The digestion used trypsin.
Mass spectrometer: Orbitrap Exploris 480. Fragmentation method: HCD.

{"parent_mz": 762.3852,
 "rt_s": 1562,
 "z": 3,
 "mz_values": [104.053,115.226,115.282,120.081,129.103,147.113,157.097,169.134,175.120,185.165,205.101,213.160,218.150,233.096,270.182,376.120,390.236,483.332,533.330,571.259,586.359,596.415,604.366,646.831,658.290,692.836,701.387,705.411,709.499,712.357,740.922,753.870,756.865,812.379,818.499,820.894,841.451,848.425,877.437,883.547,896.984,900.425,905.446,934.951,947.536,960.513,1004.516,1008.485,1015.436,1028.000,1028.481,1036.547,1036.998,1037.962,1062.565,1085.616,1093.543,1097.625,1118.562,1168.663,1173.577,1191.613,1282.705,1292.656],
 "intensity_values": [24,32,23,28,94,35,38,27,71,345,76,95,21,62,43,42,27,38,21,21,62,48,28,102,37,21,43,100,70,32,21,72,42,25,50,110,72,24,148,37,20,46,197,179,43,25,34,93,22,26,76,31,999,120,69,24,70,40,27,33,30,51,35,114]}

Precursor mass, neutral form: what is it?
2284.134 Da; that is (m/z − 1.00728) times 3.

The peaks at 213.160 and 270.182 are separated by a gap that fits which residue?
The peaks are 57.022 apart, matching glycine (G) with residue mass 57.021.

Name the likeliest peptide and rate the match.
VIGFDIQQNRVDELSSGHDR, 99%

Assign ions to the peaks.
1036.998 y18²⁺ | 185.165 a2 | 934.951 y16²⁺ | 877.437 y15²⁺ | 820.894 y14²⁺ | 213.160 b2 | 1008.485 y17²⁺ | 205.101 y3-H2O²⁺ | 1028.481 y18-NH3²⁺ | 175.120 y1 | 1093.543 y19²⁺ | 900.425 y8 | 270.182 b3 | 756.865 y13²⁺ | 658.290 y6 | 120.081 imm(F) | 1028.000 y18-H2O²⁺ | 812.379 y14-NH3²⁺ | 571.259 y5 | 692.836 y12²⁺
Further peaks fit a co-eluting peptide: KAAVILISDGEANVGM(ox)DPVTAAK/3 at m/z 762.74, with 147.113 y1 | 218.150 y2 | 390.236 y4 | 483.332 b5 | 586.359 y6 | 596.415 b6 | 701.387 y7 | 709.499 b7 | 848.425 y8 | 905.446 y9 | 1004.516 y10 | 1097.625 b11 | 1118.562 y11 | 1168.663 b12 | 1282.705 b13